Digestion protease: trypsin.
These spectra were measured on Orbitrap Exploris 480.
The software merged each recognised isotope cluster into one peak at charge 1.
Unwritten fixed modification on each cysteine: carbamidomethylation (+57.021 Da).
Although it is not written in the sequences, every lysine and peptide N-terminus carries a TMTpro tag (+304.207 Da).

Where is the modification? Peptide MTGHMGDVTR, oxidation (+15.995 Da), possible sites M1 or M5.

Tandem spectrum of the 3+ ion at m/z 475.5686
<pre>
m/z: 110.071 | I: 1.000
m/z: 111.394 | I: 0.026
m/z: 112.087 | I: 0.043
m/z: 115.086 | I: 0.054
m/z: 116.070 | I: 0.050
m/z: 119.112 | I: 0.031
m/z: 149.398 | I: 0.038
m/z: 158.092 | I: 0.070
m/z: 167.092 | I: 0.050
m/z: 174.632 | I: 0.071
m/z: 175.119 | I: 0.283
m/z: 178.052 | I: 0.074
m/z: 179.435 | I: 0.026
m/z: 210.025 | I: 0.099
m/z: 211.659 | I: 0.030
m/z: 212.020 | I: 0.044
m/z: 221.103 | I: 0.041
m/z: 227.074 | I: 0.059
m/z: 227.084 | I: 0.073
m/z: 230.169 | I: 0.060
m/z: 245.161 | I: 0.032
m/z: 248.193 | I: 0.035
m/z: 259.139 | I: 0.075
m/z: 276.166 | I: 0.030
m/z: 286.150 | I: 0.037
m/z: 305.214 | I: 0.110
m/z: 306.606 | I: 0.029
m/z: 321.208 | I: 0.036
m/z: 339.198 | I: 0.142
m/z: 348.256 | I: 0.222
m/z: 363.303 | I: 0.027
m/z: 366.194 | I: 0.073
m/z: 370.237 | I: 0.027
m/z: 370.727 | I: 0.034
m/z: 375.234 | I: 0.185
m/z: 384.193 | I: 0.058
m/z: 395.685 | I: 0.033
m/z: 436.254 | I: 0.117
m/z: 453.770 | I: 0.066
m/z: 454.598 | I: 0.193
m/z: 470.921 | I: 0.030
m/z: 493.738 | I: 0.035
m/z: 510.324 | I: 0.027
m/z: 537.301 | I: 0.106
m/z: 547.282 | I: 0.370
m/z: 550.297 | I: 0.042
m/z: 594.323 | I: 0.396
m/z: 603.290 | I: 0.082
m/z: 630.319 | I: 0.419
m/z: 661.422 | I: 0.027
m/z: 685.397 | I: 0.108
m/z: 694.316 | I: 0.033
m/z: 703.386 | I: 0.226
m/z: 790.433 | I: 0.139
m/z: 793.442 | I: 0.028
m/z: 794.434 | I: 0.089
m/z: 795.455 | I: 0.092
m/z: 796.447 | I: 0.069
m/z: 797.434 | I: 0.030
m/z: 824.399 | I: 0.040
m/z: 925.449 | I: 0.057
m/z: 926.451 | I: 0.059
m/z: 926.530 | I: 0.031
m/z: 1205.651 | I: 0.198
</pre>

It sits on M5: MTGHM(ox)GDVTR. A modification at M5 accounts for b1 at 436.254, b2 at 537.301 and b3 at 594.323, whereas one at M1 does not.

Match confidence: 0.99
Peak assignments: 175.119 -> y1, 276.166 -> y2, 375.234 -> y3, 547.282 -> y5, 694.316 -> y6, 436.254 -> b1, 537.301 -> b2, 594.323 -> b3, 366.194 -> b4^2, 158.092 -> y1-NH3, 259.139 -> y2-NH3, 630.319 -> y6-CH4SO, 824.399 -> y8-CH4SO, 925.449 -> y9-CH4SO, 110.071 -> immonium H, 112.087 -> immonium R-NH3, 305.214 -> whole tag, 926.451 -> y9-CH4SO+i